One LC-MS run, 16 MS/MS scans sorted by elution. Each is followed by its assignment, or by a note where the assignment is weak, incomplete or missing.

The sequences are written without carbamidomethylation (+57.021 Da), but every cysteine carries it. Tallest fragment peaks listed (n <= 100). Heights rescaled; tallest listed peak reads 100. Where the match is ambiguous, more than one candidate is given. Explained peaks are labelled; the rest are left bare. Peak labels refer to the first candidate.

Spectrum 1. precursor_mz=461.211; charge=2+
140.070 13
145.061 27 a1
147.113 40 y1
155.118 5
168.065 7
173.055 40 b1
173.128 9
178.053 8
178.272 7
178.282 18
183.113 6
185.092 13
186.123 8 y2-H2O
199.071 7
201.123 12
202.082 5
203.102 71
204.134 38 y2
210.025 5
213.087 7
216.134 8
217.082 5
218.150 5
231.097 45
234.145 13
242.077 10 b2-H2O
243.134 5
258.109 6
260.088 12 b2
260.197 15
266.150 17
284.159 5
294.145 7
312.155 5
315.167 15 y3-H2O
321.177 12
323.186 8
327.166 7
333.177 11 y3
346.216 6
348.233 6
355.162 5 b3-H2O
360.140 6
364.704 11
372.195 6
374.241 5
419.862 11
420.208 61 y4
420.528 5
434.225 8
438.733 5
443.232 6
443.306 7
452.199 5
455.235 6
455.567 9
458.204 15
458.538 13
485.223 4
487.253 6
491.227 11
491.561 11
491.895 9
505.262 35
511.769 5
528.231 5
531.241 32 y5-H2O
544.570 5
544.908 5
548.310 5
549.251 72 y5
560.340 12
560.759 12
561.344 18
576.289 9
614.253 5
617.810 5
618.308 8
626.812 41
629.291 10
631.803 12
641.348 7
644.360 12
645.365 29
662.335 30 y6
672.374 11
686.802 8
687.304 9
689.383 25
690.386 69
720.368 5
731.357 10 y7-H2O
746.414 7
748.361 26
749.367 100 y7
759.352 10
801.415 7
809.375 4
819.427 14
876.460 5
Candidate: (+43.01)-ESLESEGK
Probability: 90%
Also possible: none found
Organism: Homo sapiens

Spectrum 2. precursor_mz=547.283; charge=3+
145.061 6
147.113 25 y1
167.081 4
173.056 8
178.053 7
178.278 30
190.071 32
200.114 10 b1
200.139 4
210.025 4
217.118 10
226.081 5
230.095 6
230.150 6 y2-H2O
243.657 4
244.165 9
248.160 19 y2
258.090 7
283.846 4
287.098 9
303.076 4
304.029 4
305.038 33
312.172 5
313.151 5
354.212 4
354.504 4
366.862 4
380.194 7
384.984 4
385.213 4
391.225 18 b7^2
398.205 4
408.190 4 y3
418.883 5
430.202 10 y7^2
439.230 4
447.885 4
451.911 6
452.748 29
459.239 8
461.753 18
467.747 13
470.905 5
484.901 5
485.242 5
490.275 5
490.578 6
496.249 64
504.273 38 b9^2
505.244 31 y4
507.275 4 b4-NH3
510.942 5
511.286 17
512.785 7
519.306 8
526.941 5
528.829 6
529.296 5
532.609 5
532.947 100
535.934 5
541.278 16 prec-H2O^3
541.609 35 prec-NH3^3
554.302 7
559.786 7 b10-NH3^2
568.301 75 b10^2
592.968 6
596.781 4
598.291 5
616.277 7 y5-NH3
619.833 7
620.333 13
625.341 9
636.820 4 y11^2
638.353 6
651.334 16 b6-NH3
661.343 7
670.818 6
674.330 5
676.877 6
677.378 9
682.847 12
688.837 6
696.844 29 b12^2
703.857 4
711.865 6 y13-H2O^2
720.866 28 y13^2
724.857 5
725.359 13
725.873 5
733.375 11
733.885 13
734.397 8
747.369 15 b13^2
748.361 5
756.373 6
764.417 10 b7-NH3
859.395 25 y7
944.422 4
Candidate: (+43.01)-RPARGSLPEQPCTK
Probability: 80%
Also possible: none found

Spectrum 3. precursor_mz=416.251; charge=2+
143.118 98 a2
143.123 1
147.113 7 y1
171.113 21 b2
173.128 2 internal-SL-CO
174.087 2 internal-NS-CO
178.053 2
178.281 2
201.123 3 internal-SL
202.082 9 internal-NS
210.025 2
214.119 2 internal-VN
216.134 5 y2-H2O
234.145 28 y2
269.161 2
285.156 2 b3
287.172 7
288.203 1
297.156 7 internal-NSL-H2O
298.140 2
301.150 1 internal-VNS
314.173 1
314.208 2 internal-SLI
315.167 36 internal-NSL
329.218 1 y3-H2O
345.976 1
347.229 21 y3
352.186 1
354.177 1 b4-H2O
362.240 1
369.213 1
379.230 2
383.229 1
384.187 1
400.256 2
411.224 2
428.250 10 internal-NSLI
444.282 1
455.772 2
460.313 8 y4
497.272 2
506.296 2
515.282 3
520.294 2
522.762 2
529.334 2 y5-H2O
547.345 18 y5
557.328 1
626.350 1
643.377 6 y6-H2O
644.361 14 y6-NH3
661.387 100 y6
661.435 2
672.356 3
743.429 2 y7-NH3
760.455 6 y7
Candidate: AVNSLISK
Probability: 99%
Also possible: none found
Organism: Homo sapiens

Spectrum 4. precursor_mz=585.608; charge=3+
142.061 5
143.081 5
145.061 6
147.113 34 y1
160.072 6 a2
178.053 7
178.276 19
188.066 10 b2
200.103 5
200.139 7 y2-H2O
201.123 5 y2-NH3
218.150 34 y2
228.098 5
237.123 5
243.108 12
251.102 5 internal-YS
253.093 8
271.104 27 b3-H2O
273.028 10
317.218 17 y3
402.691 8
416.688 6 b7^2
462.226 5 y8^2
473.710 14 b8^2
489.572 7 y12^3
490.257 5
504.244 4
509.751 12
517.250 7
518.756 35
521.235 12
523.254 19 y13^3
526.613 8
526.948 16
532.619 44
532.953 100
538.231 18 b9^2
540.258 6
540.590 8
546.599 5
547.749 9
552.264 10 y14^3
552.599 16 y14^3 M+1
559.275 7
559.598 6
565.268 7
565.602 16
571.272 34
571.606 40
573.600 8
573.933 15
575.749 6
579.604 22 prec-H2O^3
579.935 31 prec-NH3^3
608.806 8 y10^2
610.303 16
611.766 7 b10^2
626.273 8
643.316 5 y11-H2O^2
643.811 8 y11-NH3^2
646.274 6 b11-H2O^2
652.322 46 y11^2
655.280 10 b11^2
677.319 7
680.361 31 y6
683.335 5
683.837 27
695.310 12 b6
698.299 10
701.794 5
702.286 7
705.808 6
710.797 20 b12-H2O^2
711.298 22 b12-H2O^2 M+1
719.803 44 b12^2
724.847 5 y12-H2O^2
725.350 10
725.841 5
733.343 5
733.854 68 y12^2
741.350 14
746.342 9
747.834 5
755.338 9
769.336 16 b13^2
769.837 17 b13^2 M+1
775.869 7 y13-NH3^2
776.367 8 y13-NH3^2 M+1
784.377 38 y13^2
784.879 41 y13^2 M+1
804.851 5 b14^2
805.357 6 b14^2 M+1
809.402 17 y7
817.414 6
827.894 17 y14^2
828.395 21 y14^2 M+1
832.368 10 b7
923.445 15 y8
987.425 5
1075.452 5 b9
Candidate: (+43.01)-GSTYSRHNEFSEVAK
Probability: 85%
Also possible: none found
Organism: Homo sapiens

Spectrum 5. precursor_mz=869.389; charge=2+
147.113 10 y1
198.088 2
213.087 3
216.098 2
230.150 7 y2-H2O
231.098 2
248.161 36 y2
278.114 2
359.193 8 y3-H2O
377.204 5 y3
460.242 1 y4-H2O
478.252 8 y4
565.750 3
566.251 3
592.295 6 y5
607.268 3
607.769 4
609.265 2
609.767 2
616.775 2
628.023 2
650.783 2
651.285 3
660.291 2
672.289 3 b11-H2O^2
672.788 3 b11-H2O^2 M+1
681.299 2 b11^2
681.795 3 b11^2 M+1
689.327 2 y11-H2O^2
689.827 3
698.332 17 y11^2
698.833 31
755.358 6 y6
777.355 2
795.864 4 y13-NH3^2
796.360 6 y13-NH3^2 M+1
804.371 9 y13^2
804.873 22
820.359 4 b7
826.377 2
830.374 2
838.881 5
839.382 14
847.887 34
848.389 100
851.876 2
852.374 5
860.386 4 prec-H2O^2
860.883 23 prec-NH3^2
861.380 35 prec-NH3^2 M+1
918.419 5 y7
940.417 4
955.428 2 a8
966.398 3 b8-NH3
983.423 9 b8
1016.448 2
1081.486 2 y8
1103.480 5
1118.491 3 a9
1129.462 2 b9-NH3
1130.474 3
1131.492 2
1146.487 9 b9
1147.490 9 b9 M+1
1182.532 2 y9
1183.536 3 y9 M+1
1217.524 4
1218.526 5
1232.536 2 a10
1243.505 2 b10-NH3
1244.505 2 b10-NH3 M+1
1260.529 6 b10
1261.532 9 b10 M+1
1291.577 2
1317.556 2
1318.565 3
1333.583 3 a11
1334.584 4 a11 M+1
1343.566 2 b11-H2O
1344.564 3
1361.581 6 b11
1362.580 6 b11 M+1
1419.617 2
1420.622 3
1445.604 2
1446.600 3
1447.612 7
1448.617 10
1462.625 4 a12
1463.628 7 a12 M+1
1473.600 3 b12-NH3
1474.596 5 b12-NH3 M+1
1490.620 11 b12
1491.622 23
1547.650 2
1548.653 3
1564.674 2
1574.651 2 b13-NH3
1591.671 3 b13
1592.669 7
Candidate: (+43.01)-SPDGRTYYYNTETK
Probability: 90%
Also possible: none found

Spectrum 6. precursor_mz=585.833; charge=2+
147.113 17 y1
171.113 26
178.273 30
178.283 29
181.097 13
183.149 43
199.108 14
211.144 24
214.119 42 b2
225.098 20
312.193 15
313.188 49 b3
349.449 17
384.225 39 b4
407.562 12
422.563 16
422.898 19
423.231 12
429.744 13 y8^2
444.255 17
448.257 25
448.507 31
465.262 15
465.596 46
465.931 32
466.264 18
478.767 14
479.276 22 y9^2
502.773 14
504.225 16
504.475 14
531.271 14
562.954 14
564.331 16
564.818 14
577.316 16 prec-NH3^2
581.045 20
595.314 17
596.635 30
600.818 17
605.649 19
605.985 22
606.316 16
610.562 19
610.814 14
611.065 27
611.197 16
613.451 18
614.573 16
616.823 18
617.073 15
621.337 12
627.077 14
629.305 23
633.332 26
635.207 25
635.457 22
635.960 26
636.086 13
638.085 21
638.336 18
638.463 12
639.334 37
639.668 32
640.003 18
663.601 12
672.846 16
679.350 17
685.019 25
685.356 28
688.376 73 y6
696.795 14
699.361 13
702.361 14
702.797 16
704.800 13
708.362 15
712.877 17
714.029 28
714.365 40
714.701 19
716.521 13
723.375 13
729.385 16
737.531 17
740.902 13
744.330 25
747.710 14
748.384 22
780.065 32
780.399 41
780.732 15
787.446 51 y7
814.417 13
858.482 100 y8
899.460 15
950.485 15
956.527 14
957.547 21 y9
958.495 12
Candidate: (+43.01)-GLVAVGERAQK
Probability: 85%
Also possible: none found

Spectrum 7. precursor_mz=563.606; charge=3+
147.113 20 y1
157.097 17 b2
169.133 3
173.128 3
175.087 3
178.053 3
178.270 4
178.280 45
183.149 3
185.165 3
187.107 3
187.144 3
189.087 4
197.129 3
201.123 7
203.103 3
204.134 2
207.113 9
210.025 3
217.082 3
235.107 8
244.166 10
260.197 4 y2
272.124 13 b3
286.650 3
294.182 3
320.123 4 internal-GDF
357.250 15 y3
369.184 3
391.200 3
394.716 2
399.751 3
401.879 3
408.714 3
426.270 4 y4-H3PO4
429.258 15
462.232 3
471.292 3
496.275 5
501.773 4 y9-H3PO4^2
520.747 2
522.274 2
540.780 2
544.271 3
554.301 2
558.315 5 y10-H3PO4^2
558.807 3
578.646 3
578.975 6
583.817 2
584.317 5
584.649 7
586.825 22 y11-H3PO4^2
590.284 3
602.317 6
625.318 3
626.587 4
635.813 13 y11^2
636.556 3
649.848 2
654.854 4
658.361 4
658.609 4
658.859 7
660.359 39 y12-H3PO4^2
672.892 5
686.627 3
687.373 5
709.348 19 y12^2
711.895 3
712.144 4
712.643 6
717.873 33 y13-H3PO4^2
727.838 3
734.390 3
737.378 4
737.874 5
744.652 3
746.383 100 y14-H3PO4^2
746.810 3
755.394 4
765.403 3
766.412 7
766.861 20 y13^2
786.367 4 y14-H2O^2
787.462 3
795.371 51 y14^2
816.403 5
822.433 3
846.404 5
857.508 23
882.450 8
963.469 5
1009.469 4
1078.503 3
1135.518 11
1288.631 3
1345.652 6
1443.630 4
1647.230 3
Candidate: VGDFGLAREYGS(+79.97)PLK
Probability: 99%
Also possible: none found

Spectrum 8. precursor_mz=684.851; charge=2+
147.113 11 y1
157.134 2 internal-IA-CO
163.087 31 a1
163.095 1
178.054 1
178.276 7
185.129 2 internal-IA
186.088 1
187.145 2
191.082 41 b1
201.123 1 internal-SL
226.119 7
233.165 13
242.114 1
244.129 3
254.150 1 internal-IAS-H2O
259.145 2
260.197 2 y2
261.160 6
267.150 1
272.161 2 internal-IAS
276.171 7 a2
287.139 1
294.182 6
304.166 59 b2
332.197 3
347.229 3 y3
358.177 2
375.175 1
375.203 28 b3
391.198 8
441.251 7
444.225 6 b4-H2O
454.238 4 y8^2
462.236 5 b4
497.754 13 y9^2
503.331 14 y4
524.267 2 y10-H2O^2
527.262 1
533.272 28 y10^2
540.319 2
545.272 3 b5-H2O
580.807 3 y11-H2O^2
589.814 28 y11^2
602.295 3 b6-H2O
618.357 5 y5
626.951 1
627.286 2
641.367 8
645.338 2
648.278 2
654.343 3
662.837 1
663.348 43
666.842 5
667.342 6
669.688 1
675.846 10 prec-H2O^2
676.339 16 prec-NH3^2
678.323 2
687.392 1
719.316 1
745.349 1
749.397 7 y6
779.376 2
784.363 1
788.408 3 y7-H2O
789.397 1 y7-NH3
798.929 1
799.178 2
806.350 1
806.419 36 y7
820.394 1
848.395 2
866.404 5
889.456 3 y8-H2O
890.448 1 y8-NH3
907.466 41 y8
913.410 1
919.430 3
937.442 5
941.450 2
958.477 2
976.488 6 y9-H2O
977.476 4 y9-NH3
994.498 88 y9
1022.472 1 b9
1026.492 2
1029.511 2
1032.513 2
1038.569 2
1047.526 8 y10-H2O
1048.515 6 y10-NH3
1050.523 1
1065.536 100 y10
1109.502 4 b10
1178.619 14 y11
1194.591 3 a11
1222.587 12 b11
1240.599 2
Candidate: (+43.01)-FIASTGMDRSLK
Probability: 85%
Also possible: none found

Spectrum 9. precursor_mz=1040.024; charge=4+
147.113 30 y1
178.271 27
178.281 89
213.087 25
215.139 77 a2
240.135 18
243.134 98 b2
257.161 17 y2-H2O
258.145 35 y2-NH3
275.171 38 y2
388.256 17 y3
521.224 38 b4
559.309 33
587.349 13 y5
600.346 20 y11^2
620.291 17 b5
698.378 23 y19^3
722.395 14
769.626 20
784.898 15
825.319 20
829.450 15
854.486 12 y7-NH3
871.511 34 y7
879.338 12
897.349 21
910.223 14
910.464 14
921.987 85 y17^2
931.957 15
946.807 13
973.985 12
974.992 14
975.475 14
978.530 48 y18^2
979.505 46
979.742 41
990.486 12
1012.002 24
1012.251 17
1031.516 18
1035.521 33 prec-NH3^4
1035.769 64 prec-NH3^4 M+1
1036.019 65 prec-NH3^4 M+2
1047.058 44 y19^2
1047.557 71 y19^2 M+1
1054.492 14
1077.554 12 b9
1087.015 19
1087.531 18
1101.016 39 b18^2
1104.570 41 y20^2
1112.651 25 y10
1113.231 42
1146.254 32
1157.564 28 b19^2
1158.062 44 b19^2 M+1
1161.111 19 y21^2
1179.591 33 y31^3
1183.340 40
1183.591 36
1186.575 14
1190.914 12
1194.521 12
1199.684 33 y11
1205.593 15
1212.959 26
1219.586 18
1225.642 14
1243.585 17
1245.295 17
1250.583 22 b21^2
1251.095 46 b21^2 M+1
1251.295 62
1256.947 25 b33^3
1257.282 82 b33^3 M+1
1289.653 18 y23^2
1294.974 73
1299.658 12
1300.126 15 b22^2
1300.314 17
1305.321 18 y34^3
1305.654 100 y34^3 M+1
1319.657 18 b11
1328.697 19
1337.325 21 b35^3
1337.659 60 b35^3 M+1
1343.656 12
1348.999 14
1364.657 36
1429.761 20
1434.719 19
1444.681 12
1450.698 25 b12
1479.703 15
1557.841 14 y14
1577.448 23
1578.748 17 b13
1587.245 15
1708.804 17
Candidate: LEYDVTVTRNQMQEQLDHLGEVQTESAGIQRAQIQK at M+1
Probability: 99%
Also possible: none found
Organism: Homo sapiens

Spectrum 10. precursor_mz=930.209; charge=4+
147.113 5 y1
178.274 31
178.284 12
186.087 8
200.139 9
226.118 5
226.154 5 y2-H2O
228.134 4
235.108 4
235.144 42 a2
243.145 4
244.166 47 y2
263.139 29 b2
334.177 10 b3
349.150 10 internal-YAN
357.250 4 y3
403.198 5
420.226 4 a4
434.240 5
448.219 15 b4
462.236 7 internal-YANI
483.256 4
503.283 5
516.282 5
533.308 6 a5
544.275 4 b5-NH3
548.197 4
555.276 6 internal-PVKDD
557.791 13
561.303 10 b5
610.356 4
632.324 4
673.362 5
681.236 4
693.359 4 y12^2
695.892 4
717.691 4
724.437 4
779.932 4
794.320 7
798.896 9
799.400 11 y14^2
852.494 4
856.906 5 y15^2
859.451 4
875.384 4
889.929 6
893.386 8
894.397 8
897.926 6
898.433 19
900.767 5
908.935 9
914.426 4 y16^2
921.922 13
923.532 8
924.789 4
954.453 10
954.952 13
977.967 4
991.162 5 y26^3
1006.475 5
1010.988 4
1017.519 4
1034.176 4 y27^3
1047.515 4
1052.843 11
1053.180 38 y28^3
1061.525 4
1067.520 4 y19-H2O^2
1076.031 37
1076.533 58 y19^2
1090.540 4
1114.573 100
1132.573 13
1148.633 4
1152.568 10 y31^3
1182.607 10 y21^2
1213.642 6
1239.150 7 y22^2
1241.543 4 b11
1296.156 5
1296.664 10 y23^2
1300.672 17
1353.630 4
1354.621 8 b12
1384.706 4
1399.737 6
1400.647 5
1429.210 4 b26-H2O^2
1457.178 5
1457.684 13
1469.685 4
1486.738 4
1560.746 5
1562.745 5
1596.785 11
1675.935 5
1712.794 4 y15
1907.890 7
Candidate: VYANIGEDTYDIVIPVKDDPDEGEARLEN(+0.98)EIPK
Probability: 50%
Also possible: none found

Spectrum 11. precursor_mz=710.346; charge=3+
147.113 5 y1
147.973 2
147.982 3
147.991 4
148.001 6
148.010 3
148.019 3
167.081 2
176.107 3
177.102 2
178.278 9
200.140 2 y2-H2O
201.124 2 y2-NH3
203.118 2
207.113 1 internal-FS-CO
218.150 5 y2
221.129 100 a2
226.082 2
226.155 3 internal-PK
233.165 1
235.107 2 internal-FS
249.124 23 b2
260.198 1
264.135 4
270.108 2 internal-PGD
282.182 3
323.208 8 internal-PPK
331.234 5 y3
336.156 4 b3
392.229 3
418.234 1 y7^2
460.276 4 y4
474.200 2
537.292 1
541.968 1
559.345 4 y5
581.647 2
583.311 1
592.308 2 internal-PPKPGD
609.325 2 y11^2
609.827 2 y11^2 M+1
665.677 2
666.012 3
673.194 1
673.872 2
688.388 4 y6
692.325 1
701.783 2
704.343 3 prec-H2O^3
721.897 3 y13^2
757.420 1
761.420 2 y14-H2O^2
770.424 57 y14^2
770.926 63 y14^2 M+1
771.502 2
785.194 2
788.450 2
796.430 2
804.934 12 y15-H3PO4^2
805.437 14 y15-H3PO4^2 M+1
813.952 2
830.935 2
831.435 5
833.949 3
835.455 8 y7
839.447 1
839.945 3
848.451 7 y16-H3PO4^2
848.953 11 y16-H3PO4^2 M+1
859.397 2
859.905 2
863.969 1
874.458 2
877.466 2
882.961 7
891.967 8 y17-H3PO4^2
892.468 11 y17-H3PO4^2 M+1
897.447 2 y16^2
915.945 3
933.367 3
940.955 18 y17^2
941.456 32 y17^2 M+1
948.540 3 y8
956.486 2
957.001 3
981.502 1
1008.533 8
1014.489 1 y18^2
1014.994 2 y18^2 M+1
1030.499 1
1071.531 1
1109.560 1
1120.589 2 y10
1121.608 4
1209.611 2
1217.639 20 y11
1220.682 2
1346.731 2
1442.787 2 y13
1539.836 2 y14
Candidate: TFSSS(+79.97)PPKPGDIFEVELAK
Probability: 95%
Also possible: none found
Organism: Homo sapiens

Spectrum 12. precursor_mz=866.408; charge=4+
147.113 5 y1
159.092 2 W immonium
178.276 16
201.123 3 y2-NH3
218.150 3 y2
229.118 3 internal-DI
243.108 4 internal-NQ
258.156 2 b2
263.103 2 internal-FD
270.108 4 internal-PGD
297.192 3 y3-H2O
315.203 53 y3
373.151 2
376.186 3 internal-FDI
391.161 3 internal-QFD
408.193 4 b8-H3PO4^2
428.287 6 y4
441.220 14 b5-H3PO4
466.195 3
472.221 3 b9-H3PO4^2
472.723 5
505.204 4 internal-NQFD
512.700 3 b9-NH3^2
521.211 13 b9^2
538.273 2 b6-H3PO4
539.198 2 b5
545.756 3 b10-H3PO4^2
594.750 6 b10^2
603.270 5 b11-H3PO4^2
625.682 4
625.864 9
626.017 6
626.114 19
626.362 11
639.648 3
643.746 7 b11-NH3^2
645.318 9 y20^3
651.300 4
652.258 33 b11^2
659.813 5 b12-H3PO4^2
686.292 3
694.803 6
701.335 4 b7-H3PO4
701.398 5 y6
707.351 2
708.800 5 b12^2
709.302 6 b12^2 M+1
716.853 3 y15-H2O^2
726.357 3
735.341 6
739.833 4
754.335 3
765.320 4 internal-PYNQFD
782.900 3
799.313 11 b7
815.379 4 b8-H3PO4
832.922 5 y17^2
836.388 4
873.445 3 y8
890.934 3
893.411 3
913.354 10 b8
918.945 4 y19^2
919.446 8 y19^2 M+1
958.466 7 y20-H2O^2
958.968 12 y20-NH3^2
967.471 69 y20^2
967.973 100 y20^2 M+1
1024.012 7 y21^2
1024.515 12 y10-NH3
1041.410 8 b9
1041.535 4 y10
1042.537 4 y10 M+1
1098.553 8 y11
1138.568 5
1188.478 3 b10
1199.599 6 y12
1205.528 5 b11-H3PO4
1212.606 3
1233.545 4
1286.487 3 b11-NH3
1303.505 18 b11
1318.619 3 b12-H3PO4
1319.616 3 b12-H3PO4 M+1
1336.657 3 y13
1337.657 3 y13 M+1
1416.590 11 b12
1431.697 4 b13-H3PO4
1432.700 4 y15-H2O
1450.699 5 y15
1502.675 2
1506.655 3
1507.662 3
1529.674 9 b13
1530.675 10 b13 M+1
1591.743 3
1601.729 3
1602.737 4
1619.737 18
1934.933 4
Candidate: TRGGS(+79.97)PYNQFDIIPGDTLGGHTGPAGDSWLPAK
Probability: 98%
Also possible: none found

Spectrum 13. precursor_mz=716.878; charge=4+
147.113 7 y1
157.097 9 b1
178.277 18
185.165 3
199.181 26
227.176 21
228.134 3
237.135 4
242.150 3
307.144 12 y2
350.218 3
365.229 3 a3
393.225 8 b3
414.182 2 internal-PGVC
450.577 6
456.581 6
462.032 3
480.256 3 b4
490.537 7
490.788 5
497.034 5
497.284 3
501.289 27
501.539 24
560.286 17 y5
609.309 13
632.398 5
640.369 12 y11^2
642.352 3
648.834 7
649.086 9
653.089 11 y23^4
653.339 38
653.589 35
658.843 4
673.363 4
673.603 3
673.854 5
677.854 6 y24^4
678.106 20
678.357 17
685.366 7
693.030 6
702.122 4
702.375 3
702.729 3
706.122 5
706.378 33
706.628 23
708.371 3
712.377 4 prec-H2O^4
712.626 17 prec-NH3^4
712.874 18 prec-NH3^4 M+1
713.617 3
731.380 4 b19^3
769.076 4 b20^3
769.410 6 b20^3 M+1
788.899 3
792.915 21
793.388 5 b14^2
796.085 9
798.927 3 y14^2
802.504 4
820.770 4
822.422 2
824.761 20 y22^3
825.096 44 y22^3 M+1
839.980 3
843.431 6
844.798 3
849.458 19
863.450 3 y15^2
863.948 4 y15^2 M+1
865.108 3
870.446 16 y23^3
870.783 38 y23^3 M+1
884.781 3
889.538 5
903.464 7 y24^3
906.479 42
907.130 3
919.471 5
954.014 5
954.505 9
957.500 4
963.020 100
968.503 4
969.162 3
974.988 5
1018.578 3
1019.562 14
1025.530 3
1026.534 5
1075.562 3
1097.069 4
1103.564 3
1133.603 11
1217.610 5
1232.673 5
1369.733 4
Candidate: (+43.01)-IVHSSMTRAIETTDIISRHLPGVCK
Probability: 75%
Also possible: none found

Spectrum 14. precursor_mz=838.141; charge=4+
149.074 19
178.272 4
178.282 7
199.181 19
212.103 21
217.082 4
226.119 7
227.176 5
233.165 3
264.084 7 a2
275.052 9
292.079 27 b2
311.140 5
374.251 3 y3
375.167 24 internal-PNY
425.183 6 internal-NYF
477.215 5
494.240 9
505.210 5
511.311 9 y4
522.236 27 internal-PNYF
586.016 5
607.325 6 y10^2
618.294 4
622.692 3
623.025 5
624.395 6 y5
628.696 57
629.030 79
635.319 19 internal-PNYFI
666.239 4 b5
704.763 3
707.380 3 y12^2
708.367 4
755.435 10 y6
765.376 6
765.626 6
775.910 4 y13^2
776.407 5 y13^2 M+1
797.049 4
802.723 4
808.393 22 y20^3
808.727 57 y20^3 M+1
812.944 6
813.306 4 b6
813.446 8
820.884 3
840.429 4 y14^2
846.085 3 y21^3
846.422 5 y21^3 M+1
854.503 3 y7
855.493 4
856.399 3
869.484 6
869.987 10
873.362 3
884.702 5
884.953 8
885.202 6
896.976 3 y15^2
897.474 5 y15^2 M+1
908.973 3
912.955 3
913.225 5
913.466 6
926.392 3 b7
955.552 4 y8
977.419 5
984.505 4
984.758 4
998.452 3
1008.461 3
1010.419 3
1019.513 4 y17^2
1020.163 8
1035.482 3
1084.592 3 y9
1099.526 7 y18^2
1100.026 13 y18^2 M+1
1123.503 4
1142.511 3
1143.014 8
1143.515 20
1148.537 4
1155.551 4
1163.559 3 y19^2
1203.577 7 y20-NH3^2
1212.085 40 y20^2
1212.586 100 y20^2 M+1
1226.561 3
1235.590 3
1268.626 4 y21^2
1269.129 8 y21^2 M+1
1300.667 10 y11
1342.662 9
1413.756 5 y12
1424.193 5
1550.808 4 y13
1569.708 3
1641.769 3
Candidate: MCPNYFIPQCNMLEHLSEETVMLHARK at M+1
Probability: 98%
Also possible: none found

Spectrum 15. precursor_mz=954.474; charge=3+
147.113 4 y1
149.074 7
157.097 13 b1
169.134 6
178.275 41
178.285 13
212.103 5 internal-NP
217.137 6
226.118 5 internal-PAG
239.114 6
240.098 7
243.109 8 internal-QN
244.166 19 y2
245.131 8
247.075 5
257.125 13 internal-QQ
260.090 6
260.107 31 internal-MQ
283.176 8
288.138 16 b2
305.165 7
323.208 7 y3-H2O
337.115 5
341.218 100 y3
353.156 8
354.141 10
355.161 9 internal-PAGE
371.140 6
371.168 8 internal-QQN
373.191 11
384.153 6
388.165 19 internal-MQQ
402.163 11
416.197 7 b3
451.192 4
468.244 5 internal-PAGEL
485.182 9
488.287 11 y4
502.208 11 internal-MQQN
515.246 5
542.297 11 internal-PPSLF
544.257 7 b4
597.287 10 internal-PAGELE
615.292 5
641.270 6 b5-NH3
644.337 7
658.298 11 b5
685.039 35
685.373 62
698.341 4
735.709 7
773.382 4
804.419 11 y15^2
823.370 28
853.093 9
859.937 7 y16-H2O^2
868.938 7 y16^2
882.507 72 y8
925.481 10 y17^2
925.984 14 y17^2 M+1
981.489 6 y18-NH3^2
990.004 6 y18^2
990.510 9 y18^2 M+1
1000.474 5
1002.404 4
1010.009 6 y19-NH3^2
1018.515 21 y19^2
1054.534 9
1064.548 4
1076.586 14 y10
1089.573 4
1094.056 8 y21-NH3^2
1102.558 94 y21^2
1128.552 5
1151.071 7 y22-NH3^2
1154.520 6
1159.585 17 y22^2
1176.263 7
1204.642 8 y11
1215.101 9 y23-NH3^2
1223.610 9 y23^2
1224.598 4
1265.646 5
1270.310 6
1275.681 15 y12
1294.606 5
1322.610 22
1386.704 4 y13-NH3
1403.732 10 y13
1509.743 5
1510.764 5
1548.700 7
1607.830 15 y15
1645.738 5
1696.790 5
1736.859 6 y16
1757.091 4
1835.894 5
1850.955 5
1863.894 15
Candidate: (+43.01)-LMQQNPAGELEGFQAQGHPPSLFPPK
Probability: 75%
Also possible: none found

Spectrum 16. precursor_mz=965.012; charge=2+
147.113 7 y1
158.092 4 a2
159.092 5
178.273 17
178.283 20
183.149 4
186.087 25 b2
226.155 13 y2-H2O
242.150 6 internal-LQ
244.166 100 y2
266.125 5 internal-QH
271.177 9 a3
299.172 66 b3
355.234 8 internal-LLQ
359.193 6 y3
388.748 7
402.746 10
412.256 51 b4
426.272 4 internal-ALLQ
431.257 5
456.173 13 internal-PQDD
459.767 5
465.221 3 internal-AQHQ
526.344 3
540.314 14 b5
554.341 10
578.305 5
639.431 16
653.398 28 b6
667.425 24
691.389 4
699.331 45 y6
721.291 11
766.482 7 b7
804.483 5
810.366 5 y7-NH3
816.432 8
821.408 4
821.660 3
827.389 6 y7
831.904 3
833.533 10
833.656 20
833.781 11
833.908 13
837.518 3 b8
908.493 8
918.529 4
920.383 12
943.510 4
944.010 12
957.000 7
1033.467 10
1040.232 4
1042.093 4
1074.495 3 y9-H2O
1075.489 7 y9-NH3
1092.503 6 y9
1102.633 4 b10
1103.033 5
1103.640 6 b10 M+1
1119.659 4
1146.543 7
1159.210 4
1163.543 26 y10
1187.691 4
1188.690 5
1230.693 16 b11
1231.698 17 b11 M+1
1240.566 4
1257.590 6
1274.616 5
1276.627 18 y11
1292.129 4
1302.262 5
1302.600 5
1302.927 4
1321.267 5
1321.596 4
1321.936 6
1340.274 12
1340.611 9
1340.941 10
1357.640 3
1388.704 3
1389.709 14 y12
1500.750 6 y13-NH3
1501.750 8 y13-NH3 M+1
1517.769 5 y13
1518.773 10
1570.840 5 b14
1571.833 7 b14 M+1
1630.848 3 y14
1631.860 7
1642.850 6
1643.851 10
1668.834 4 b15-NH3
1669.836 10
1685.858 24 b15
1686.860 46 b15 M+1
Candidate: (+43.01)-AALLQLLAQHQPQDDPK
Probability: 90%
Also possible: none found

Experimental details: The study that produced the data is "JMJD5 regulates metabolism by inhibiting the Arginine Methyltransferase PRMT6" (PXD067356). The study's record names Homo sapiens and Mus musculus. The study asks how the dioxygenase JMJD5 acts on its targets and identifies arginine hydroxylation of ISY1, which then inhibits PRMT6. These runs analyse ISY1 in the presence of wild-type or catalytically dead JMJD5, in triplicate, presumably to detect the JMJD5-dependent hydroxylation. Conditions of this sample: genotype: JMJD5 wild type. Cleaved with trypsin. MS instrument: Orbitrap Fusion Lumos | fragmentation: HCD.